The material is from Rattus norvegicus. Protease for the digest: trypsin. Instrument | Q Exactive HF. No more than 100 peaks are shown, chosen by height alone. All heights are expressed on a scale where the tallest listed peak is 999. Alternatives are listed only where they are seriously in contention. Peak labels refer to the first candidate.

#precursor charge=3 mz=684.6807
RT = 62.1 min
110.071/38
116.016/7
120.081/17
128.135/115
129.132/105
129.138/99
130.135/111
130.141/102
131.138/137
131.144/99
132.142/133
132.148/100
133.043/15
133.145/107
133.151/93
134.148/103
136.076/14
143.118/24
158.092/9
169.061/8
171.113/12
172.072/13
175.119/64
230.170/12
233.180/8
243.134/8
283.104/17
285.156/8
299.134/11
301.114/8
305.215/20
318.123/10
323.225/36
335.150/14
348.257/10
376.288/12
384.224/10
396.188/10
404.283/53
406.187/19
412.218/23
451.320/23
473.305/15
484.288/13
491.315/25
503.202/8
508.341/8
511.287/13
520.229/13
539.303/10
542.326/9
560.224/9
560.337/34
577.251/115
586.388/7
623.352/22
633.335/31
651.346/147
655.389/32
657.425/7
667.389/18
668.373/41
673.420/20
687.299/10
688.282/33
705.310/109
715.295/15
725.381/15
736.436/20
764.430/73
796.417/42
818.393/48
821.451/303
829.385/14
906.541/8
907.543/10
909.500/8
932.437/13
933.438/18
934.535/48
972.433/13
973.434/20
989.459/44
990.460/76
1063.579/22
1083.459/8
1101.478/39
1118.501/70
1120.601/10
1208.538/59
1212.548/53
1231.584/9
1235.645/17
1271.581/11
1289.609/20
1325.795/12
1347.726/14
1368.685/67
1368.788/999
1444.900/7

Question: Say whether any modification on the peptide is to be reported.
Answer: Yes. Present: a TMTpro tag on the N-terminus, carbamidomethylation on C3 and carbamidomethylation on C15.

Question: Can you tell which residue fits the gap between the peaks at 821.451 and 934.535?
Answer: The gap equals 113.084 and corresponds to leucine or isoleucine (L/I), which has a residue mass of 113.084.

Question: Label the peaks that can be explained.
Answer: 175.119 y1 +R | 335.150 y2 +C(cam) | 406.187 y3 +A | 520.229 y4 +N | 577.251 y5 +G | 705.310 y6 +Q | 818.393 y7 +L | 932.437 y8 +N | 989.459 y9 +G | 1118.501 y10 +E | 1231.584 y11 +L | 404.283 b1 +(tmtpro)-V | 491.315 b2 +S | 651.346 b3 +C(cam) | 764.430 b4 +L | 821.451 b5 +G | 934.535 b6 +L | 1063.579 b7 +E | 1120.601 b8 +G | 1347.726 b10 +NL | 158.092 y1-17 | 318.123 y2-17 | 503.202 y4-17 | 560.224 y5-17 | 688.282 y6-17 | 972.433 y9-17 | 1101.478 y10-17 | 1271.581 y12-17 | 473.305 b2-18 | 633.335 b3-18 | 376.288 a1 | 623.352 a3 | 736.436 a4 | 906.541 a6 | 143.118 internal LG-28 | 171.113 internal LG | 172.072 internal GN | 243.134 internal LE | 283.104 internal EGN-18 | 285.156 internal GNL | 301.114 internal EGN | 133.043 C(cam) immonium | 305.215 tag ion | 128.135 reporter ion | 129.132 reporter ion | 129.138 reporter ion | 130.135 reporter ion | 130.141 reporter ion | 131.138 reporter ion | 131.144 reporter ion | 132.142 reporter ion | 132.148 reporter ion | 133.145 reporter ion | 133.151 reporter ion | 134.148 reporter ion

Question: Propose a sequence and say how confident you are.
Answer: (tmtpro)-VSC(cam)LGLEGNLQGNAC(cam)R, secure

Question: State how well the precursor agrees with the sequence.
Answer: The error is -0.5 ppm relative to the theoretical m/z of 684.6810.

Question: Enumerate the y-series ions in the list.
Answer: y1, y2, y3, y4, y5, y6, y7, y8, y9, y10 and y11.